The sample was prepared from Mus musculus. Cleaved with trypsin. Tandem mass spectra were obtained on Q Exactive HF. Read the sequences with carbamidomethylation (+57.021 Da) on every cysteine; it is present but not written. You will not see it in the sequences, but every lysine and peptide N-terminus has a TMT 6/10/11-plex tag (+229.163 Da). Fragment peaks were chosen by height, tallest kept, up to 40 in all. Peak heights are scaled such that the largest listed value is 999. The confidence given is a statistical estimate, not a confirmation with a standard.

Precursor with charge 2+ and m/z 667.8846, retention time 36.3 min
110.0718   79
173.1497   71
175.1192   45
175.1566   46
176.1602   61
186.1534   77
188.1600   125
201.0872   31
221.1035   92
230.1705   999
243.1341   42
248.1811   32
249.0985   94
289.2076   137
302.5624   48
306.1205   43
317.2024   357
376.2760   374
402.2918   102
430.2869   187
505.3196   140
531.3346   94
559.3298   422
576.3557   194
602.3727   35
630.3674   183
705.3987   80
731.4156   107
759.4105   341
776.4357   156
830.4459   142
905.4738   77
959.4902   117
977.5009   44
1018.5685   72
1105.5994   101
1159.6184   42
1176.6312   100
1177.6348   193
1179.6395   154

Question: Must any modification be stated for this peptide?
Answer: Yes, namely deamidation on Q5.

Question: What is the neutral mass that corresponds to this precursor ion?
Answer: From (m/z − 1.00728) × 2 we get 1333.755 Da.

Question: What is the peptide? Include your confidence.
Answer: {"SLEAQ[+0.9840]AEK": "99%"}

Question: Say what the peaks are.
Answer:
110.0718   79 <unassigned>
173.1497   71 <unassigned>
175.1192   45 <unassigned>
175.1566   46 <unassigned>
176.1602   61 <unassigned>
186.1534   77 <unassigned>
188.1600   125 <unassigned>
201.0872   31 <int EA>
221.1035   92 <unassigned>
230.1705   999 <intact tag>
243.1341   42 <int LE>
248.1811   32 <unassigned>
249.0985   94 <unassigned>
289.2076   137 <a1+>
302.5624   48 <unassigned>
306.1205   43 <unassigned>
317.2024   357 <b1+>
376.2760   374 <y1+>
402.2918   102 <a2+>
430.2869   187 <b2+>
505.3196   140 <y2+>
531.3346   94 <a3+>
559.3298   422 <b3+>
576.3557   194 <y3+>
602.3727   35 <a4+>
630.3674   183 <b4+>
705.3987   80 <y4+>
731.4156   107 <a5+>
759.4105   341 <b5+>
776.4357   156 <y5+>
830.4459   142 <b6+>
905.4738   77 <y6+>
959.4902   117 <b7+>
977.5009   44 <unassigned>
1018.5685   72 <y7+>
1105.5994   101 <unassigned>
1159.6184   42 <unassigned>
1176.6312   100 <unassigned>
1177.6348   193 <unassigned>
1179.6395   154 <unassigned>